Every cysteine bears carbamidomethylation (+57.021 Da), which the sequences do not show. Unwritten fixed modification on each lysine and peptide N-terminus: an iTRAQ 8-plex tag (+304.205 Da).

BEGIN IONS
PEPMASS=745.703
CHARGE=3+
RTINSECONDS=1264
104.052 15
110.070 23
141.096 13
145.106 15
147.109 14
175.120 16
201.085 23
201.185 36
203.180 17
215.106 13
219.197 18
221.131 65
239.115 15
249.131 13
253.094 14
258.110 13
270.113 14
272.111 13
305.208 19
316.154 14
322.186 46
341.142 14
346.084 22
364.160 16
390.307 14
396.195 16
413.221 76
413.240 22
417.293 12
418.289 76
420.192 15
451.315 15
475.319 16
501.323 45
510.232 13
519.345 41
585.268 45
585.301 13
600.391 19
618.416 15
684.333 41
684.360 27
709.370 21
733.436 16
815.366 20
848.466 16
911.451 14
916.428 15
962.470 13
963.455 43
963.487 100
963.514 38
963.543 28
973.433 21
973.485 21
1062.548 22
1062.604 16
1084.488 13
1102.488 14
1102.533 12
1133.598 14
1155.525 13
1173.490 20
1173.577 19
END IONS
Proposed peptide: LTVDDDVAEGTMVGDHTR
Certainty: 99%
Alternatives: none
Modified residues: only the fixed ones
Bond coverage: 15 of 17
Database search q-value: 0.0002
Neutral mass: 2234.087 Da
Residues whose order the peaks leave open: G14-D15, H16-T17
Identified fragments: [(963.49, "b6"), (413.22, "y3"), (418.29, "b1"), (585.27, "y5"), (501.32, "b2-H2O"), (684.33, "y6"), (519.35, "b2"), (201.09, "internal-AE"), (110.07, "immonium H"), (346.08, "internal-DDD"), (1062.55, "b7"), (973.43, "y9"), (815.37, "y7"), (305.21, "tag ion"), (600.39, "b3-H2O"), (175.12, "y1"), (396.20, "y3-NH3"), (848.47, "b5"), (733.44, "b4"), (104.05, "immonium M"), (618.42, "b3"), (916.43, "y8"), (390.31, "a1"), (1133.60, "b8"), (253.09, "internal-DH"), (1102.49, "y10"), (1084.49, "y10-H2O"), (1155.53, "y11-H2O"), (510.23, "y4-H2O")]

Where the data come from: In terms of species, the sample is from Rattus norvegicus. The sample: strain: Sprague-Dawley; material: whole brain tissue; time: 24 h after surgery; mixed groups: cecal ligation and puncture sepsis and sham surgery. Cleavage enzyme: trypsin. Measurements were performed with TripleTOF 5600 as the instrument.